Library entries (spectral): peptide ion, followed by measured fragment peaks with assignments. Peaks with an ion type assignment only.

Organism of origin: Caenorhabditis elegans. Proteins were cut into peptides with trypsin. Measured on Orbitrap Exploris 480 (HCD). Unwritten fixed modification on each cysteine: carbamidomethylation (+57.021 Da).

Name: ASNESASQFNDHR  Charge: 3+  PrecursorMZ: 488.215
120.080 22 Imm-F
131.081 98 a2
159.076 80 b2
175.118 32 y1
202.081 24 SN internal
216.097 41 SQ internal
226.081 18 NE-18 internal
244.092 36 NE internal
312.176 100 y2
331.124 10 SNE internal
374.167 10 SASQ internal
400.175 17 y6-17^2
408.690 11 y6^2
427.204 11 y3
452.203 46 y7^2
522.233 13 y9-18^2
522.729 14 y9-17^2
531.237 58 y9^2
541.242 46 y4
586.755 22 y10-18^2
587.255 27 y10-17^2
595.760 22 y10^2
644.267 11 y11-17^2
652.780 15 y11^2
687.795 15 y12-17^2
688.309 84 y5
799.349 13 y6-17
816.370 36 y6
886.366 10 y7-17
903.404 65 y7
957.428 11 y8-17
974.448 28 y8
1061.478 30 y9
Posterior probability: 99%

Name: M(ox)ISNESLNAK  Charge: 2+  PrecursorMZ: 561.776
129.101 16 y1-18
130.085 6 y1-17
147.112 12 y1
197.127 4 b2-64
202.080 2 SN internal
216.097 5 NE-28 internal
218.149 10 y2
233.130 100 a2
244.092 2 NE internal
261.125 17 b2
284.158 4 b3-64
315.165 11 y3-17
331.121 2 SNE internal
332.191 16 y3
348.155 5 b3
386.203 2 SLNA internal
445.274 8 y4
529.774 18 p-64^2
532.306 17 y5
591.245 2 b5
643.340 2 y6-18
661.347 10 y6
758.360 2 y7-17
775.388 16 y7
844.403 5 y8-18
845.388 6 y8-17
862.420 92 y8
975.513 8 y9
Posterior probability: 99%

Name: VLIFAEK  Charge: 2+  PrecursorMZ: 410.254
120.080 66 Imm-F
129.101 44 y1-18
130.086 14 y1-17
147.112 26 y1
185.164 100 a2
201.088 7 AE internal
213.158 40 b2
233.162 10 IF-28 internal
258.143 15 y2-18
261.160 17 IF internal
276.155 23 y2
332.197 14 IFA internal
347.190 34 y3
348.153 12 FAE internal
494.259 55 y4
607.341 93 y5
720.424 36 y6
Posterior probability: 99%

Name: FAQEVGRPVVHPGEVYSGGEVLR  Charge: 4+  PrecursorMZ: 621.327
120.080 100 Imm-F
136.075 39 Imm-Y
175.118 7 y1
191.117 35 a2
219.112 16 b2
284.123 6 PGE internal
288.204 6 y2
359.195 5 y7^2
383.189 8 PGEV internal
387.267 7 y3
492.770 4 b9^2
516.307 6 y4
573.330 11 y5
630.356 28 y6
631.815 21 y12^2
669.690 5 y19^3
678.849 4 b13-18^2
679.360 8 b13-17^2
700.340 5 y13^2
712.708 4 y20^3
717.391 33 y7
752.382 17 b14^2
755.397 20 y21^3
779.072 20 y22^3
801.921 15 b15^2
880.444 22 y8
883.445 6 b16^2
979.516 6 y9
1083.606 5 b10
1165.594 7 y11
1220.649 6 b11
1262.628 11 y12
Posterior probability: 99%